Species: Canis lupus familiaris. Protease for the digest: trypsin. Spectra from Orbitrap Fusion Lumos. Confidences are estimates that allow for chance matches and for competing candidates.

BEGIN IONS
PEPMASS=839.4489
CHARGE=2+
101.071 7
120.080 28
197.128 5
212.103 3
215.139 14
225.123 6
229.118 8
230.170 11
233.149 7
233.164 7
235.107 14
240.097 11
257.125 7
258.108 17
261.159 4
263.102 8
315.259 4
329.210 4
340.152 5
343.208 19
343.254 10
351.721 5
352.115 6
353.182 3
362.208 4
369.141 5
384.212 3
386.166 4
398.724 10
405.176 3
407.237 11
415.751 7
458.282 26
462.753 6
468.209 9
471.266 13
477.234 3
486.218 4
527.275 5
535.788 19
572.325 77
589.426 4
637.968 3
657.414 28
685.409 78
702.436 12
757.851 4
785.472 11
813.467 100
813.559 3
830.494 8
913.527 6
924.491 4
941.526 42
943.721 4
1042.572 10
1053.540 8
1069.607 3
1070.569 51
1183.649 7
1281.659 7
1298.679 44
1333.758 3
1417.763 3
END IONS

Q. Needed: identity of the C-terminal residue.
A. Threonine [T].

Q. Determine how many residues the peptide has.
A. It contains 12 residues.

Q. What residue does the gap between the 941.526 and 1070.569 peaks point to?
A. A gap of 129.043 fits glutamate (E), residue mass 129.043.

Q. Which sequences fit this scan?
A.
1) (+229.16)-LDNLQQEIDFLT (prob. 0.99)

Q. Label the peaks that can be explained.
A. 101.07: Q immonium, 120.08: F immonium, 215.14: y(2)-H2O+, 229.12: internal ID, 230.17: cleaved tag, 233.15: y(2)+, 233.16: internal FL-CO, 235.11: internal DF-CO, 240.10: internal QE-H2O, 257.13: internal QQ, 258.11: internal QE, 261.16: internal FL, 263.10: internal DF, 315.26: a(1)+, 343.25: b(1)+, 362.21: y(3)-H2O+, 386.17: internal QQE, 458.28: b(2)+, 477.23: y(4)-H2O+, 486.22: internal QEID, 572.33: b(3)+, 657.41: a(4)+, 685.41: b(4)+, 785.47: a(5)+, 813.47: b(5)+, 913.53: a(6)+, 924.49: b(6)-NH3+, 941.53: b(6)+, 1042.57: a(7)+, 1053.54: b(7)-NH3+, 1070.57: b(7)+, 1183.65: b(8)+, 1281.66: b(9)-NH3+, 1298.68: b(9)+

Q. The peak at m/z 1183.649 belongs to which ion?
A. m/z 1183.649, ion b(8)+, the first 8 residues (LDNLQQEI), charge 1+.